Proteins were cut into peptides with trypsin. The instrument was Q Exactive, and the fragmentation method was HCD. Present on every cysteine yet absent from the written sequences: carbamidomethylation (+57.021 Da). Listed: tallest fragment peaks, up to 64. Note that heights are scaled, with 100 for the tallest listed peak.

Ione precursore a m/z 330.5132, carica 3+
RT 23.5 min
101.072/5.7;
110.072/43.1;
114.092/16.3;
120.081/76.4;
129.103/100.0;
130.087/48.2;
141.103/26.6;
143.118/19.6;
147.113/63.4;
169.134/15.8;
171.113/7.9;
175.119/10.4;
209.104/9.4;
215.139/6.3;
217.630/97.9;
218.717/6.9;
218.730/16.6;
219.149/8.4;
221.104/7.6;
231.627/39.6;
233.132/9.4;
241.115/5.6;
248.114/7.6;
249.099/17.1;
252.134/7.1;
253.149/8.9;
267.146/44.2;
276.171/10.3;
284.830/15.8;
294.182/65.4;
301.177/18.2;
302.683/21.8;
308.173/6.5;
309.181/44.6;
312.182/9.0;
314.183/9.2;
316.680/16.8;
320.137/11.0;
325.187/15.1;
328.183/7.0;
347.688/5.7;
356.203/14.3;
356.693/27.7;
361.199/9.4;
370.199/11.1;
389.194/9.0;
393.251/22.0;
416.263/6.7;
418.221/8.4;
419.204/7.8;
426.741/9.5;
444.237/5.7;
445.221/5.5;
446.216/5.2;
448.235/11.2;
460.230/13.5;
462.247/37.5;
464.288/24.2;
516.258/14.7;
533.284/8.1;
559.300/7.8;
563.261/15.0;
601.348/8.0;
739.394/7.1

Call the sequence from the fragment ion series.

With m/z 330.5132 and charge 3+, the precursor has a neutral mass of 988.518 Da.

Beginning at water plus a proton (19.018), read the y ions from the C-terminus:
y1 147.113: +128.095 = K
y2 294.182: +147.069 = F
y3 393.251: +99.069 = V
y4 464.288: +71.037 = A
y5 601.348: +137.060 = H
The last y ion falls 388.18 short of MH+, which corresponds to residues not identified by this step

Sequence with mass gaps: {388.18}HAVFK.

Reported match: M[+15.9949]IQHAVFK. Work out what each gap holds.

388.18 = M[+15.9949]IQ (calculated 388.178)
Whole peptide: calculated 988.516 Da, measured 988.518.

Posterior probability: 99%
Ions assigned: 129.103 [y(1)-18] | 120.081 [Imm-F] | 294.182 [y(2)] | 147.113 [y(1)] | 130.087 [y(1)-17] | 309.181 [precursor-64(3+)] | 110.072 [Imm-H] | 462.247 [b(4)-64] | 356.693 [y(6)-17(2+)] | 464.288 [y(4)] | 393.251 [y(3)] | 301.177 [y(5)(2+)] | 325.187 [b(3)-64] | 276.171 [y(2)-18] | 233.132 [a(2)] | 533.284 [b(5)-64] | 601.348 [y(5)] | 308.173 [int. HAV] | 101.072 [Imm-Q]